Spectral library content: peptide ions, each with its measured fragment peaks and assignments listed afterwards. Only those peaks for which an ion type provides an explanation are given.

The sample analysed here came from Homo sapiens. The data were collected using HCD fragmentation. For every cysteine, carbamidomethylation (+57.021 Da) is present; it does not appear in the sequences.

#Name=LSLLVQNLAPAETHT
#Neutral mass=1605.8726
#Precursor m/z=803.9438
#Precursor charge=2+
| 质荷比 | 相对强度 | 归属 |
| ----- | ----- | ----- |
| 110.07 | 137 | immonium H |
| 173.13 | 112 | a2 |
| 201.12 | 210 | b2 |
| 228.13 | 144 | internal VQ |
| 239.11 | 106 | y2-H2O |
| 257.12 | 254 | y2 |
| 296.20 | 858 | b3-H2O |
| 298.14 | 105 | internal PAE |
| 314.21 | 461 | b3 |
| 340.16 | 107 | y3-H2O |
| 356.19 | 128 | internal QNL |
| 358.17 | 199 | y3 |
| 399.19 | 115 | internal PAET |
| 399.30 | 134 | a4 |
| 413.28 | 154 | internal SLLV |
| 427.29 | 212 | b4 |
| 536.25 | 174 | internal PAETH |
| 637.30 | 193 | y6-H2O |
| 655.31 | 999 | y6 |
| 726.34 | 400 | y7 |
| 839.43 | 162 | y8 |
| 953.47 | 208 | y9 |
| 1063.52 | 103 | y10-H2O |
| 1064.50 | 258 | y10-NH3 |
| 1081.53 | 158 | y10 |
| 1163.57 | 107 | y11-NH3 |
| 1180.60 | 234 | y11 |
Match confidence: 0.99

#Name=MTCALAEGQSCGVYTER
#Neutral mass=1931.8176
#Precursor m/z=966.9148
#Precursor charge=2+
| 质荷比 | 相对强度 | 归属 |
| ----- | ----- | ----- |
| 104.05 | 91 | immonium M |
| 133.04 | 274 | immonium C(cam) |
| 158.09 | 112 | y1-NH3 |
| 175.12 | 999 | y1 |
| 204.08 | 116 | internal CA-CO |
| 232.07 | 204 | internal CA |
| 233.10 | 99 | b2 |
| 287.13 | 129 | y2-NH3 |
| 304.16 | 107 | y2 |
| 333.12 | 210 | internal TCA |
| 345.16 | 267 | internal CAL |
| 375.12 | 245 | b3-H2O |
| 393.13 | 169 | b3 |
| 405.21 | 129 | y3 |
| 464.16 | 167 | b4 |
| 568.27 | 217 | y4 |
| 724.36 | 135 | y6 |
| 884.39 | 127 | y7 |
| 971.42 | 220 | y8 |
| 1156.50 | 549 | y10 |
| 1285.55 | 347 | y11 |
| 1356.58 | 419 | y12 |
| 1469.67 | 125 | y13 |
Match confidence: 0.99

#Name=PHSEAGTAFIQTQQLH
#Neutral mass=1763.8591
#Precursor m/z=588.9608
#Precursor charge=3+
| 质荷比 | 相对强度 | 归属 |
| ----- | ----- | ----- |
| 101.07 | 116 | immonium Q |
| 110.07 | 127 | immonium H |
| 120.08 | 999 | immonium F |
| 156.08 | 316 | y1 |
| 230.11 | 86 | internal QT |
| 235.12 | 161 | b2 |
| 269.16 | 115 | y2 |
| 331.65 | 88 | b7-H2O 2+ |
| 358.17 | 108 | internal QTQ |
| 367.17 | 124 | b8-H2O 2+ |
| 368.69 | 80 | y6-H2O 2+ |
| 626.33 | 306 | y5 |
| 662.29 | 145 | b7-H2O |
| 680.30 | 127 | b7 |
| 733.33 | 197 | b8-H2O |
| 736.37 | 115 | y6-H2O |
| 737.36 | 288 | y6-NH3 |
| 751.34 | 562 | b8 |
| 754.39 | 190 | y6 |
| 867.47 | 115 | y7 |
| 880.40 | 138 | b9-H2O |
| 898.41 | 467 | b9 |
Match confidence: 0.99